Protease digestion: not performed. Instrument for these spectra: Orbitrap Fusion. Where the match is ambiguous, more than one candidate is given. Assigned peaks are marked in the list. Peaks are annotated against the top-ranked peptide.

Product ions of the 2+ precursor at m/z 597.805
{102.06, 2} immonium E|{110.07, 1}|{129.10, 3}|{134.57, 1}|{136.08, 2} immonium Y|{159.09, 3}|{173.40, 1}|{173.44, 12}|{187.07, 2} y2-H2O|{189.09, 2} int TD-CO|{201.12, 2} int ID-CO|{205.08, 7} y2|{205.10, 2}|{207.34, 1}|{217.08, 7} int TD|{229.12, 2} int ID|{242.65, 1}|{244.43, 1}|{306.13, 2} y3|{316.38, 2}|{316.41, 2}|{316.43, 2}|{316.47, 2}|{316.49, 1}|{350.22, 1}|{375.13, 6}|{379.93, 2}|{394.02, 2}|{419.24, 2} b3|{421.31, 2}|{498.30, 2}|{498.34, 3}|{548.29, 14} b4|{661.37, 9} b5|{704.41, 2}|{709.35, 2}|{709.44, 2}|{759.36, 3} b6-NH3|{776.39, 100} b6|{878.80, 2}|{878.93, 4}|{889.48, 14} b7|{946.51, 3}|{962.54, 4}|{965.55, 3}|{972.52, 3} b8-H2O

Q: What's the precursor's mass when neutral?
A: In daltons, 1193.595, from (m/z − 1.00728) × 2.

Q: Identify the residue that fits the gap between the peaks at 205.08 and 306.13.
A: Peak-to-peak difference 101.05; matches threonine (T), residue mass 101.05.

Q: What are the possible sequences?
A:
1. RVYEIDITDA: 0.99

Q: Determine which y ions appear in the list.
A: y2 and y3.

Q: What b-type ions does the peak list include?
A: b3, b4, b5, b6 and b7.

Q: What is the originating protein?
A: WD repeat-containing protein 70 (WDR70, Q9NW82), residues 463 to 472.